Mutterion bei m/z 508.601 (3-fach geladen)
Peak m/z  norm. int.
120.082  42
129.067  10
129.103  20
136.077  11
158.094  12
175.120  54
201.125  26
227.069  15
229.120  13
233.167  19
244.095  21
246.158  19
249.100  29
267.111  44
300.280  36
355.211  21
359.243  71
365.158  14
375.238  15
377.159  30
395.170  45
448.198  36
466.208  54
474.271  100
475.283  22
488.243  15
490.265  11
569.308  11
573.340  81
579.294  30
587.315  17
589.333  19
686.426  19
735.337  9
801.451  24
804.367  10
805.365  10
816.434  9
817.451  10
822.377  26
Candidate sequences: no reliable match
Measured neutral mass: 1522.781 Da

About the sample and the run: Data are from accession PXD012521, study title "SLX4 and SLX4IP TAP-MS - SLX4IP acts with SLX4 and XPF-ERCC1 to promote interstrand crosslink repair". Organism: Homo sapiens. Peptides were produced with trypsin as the protease. Instrument = Q Exactive; fragmentation = HCD.